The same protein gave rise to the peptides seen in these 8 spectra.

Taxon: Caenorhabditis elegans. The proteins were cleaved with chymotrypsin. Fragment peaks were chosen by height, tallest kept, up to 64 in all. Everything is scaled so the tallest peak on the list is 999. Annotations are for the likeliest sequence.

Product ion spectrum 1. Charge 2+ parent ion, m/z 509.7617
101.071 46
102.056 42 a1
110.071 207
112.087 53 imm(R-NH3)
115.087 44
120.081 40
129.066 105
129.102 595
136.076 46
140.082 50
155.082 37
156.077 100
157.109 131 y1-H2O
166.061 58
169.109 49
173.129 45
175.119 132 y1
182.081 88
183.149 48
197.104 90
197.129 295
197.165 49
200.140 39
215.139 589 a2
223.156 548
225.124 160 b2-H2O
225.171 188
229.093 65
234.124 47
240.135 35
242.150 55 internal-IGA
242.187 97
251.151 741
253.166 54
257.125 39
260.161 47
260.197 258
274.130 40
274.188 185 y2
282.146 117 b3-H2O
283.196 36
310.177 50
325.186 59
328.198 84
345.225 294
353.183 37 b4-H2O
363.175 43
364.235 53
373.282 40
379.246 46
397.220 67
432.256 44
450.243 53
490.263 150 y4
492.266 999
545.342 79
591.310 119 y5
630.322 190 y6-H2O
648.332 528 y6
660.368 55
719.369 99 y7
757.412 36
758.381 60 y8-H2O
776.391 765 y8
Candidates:
#1 EIGAGTSEVR (secure, 99%)

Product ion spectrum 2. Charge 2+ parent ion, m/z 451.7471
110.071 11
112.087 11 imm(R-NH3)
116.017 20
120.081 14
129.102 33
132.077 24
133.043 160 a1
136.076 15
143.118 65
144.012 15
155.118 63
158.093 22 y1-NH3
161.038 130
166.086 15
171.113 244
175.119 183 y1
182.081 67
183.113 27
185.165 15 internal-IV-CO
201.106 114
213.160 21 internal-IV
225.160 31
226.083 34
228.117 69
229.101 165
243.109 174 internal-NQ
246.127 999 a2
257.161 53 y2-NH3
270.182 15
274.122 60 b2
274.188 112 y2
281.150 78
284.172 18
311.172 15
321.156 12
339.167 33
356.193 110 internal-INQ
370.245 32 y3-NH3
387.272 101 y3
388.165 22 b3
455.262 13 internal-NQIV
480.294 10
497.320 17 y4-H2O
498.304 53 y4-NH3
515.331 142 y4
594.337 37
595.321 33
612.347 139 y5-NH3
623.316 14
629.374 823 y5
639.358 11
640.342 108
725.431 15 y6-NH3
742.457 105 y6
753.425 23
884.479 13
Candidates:
#1 C(cam)INQIVR (secure, 99%)

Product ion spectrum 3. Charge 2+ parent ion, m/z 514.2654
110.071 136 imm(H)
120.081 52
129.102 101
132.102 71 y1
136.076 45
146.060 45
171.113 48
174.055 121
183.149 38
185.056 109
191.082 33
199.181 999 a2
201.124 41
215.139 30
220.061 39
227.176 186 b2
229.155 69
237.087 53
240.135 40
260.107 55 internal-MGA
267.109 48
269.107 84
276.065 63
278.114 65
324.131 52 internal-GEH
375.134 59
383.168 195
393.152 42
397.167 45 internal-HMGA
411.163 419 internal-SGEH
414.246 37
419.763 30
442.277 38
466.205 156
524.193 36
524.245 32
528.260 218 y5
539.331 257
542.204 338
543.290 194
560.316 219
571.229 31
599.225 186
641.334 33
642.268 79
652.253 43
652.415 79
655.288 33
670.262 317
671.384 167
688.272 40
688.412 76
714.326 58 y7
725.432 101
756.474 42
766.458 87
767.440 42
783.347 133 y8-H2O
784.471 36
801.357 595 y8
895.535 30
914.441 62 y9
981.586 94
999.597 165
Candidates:
#1 LISGEHMGAL (secure, 99%)

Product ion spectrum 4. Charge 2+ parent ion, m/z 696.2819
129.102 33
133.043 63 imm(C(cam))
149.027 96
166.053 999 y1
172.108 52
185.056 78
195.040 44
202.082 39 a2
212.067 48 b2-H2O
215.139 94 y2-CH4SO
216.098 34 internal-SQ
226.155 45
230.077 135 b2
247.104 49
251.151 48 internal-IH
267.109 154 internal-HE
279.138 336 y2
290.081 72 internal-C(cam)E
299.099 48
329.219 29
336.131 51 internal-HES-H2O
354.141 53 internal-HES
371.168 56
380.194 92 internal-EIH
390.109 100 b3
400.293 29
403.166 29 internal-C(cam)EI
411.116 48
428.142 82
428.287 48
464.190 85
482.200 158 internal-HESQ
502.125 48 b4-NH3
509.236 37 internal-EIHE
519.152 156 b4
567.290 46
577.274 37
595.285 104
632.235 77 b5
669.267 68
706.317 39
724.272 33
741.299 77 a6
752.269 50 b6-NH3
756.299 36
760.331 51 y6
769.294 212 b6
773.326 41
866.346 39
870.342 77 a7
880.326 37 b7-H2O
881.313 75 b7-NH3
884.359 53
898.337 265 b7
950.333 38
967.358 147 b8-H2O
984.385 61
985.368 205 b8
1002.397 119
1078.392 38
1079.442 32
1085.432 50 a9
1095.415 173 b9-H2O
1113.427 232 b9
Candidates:
#1 DNC(cam)EIHESQIM(ox) (secure, 99%)

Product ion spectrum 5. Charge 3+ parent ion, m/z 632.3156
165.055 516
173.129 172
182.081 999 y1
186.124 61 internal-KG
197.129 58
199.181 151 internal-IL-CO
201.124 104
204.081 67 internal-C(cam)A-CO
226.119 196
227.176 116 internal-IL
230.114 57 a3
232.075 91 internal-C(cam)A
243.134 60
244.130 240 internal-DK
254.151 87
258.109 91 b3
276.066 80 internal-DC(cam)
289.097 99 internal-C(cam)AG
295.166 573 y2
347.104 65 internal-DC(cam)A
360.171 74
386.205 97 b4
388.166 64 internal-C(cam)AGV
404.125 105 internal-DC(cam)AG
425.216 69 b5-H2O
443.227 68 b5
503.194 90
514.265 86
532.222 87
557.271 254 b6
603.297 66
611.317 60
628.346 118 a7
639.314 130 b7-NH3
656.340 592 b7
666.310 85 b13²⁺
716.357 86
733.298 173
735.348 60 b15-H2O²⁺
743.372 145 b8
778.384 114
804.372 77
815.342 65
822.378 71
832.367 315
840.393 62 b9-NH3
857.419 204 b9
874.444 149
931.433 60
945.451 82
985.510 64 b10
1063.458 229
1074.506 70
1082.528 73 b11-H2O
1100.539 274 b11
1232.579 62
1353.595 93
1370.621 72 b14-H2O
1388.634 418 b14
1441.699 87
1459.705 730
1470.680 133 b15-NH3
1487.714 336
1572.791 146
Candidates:
#1 AADKGNVSNKDC(cam)AGVILY (secure, 99%)

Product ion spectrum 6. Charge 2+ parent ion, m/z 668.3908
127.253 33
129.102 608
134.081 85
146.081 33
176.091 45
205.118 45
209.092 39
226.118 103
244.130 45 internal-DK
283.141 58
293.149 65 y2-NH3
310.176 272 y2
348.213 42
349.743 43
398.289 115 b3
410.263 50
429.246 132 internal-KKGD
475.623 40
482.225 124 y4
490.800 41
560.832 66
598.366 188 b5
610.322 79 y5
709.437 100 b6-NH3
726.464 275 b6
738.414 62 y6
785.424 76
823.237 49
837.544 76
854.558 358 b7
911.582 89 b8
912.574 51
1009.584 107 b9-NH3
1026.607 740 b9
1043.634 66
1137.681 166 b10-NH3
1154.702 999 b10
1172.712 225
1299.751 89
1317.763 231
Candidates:
#1 KLRAEKKGDKY (secure, 99%)

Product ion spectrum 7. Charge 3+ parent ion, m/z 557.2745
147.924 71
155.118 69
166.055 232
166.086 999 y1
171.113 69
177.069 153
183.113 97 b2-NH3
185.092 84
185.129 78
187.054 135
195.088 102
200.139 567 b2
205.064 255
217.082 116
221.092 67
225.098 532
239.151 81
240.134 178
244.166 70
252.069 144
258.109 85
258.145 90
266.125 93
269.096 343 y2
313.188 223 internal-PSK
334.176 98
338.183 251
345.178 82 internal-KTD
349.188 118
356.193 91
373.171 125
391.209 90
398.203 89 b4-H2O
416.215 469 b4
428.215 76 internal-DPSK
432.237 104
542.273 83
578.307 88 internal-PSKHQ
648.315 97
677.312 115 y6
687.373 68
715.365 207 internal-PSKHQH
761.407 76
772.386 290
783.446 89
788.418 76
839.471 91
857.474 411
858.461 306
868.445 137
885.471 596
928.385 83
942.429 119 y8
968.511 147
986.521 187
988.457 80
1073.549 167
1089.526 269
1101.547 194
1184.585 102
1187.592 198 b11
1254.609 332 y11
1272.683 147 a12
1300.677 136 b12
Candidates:
#1 AKTDPSKHQHGITCF (secure, 99%)

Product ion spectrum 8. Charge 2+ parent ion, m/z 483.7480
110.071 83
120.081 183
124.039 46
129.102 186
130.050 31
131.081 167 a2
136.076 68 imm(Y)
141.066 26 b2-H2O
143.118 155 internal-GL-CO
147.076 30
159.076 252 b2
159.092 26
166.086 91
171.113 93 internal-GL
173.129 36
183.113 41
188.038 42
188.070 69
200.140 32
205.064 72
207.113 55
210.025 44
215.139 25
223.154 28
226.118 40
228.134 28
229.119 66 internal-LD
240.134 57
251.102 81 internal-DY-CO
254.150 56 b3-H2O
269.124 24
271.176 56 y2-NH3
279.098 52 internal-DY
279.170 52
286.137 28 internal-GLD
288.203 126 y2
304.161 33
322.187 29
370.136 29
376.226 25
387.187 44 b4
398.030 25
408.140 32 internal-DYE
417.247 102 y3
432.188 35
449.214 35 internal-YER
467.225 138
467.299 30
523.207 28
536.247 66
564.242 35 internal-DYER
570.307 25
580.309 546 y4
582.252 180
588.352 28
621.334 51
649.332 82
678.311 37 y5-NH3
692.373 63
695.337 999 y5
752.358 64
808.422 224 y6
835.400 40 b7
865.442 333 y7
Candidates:
#1 TGLDYERL (secure, 99%)

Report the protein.
Isovaleryl-CoA dehydrogenase, mitochondrial (ivd-1, G5EEH6).

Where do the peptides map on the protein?
CINQIVR (130-136), LISGEHMGAL (150-159), KLRAEKKGDKY (174-184), AKTDPSKHQHGITCF (206-220), DNCEIHESQIM (251-261), TGLDYERL (273-280), AADKGNVSNKDCAGVILY (341-358), EIGAGTSEVR (396-405).

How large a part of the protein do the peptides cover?
Residue count: 90 covered of 419 total (21%).